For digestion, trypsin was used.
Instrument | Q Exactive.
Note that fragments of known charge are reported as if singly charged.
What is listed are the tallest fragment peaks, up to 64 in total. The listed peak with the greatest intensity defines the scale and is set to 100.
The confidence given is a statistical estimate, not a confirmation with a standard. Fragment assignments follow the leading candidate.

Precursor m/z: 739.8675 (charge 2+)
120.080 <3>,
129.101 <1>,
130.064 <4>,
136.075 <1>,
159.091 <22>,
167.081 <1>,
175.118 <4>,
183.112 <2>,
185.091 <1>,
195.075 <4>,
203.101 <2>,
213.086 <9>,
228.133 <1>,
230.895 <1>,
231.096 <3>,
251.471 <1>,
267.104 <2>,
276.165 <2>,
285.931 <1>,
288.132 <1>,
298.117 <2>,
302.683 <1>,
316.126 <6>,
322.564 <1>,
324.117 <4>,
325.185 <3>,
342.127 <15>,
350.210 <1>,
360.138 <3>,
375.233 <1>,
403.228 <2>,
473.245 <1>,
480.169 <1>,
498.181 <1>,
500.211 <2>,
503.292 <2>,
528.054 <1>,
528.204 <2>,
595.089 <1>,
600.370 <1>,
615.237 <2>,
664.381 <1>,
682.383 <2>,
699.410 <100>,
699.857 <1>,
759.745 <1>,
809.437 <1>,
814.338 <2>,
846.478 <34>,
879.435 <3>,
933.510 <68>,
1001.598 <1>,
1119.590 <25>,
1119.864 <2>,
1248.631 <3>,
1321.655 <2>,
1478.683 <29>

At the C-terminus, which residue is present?
Arginine (R)

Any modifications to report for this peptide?
Modifications to report: none.

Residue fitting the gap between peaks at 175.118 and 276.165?
The gap is 101.047, which matches threonine (T), residue mass 101.048.

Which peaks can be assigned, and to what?
175.12 y_1 | 276.17 y_2 | 375.23 y_3 | 503.29 y_4 | 699.41 y_6 | 350.21 y_6++ | 846.48 y_7 | 933.51 y_8 | 1119.59 y_9 | 1248.63 y_10 | 231.10 b_2 | 360.14 b_3 | 682.38 y_6-NH3 | 213.09 b_2-H2O | 342.13 b_3-H2O | 528.20 b_4-H2O | 615.24 b_5-H2O | 203.10 a_2 | 228.13 VQ internal | 288.13 EW-CO internal | 298.12 EW-H2O internal | 316.13 EW internal | 325.19 PVQ internal | 120.08 F immonium | 159.09 W immonium

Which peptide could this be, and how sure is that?
ETEWSFPVQVTR (high, 99%)

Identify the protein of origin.
Pleckstrin homology (PH) domain-containing protein (DL4605C, F4JNE2), residues 3255 to 3266 (not unique: other genes encoding it, 5).

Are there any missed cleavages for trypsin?
It has none.

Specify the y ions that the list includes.
y1, y2, y3, y4, y6, y7, y8, y9 and y10.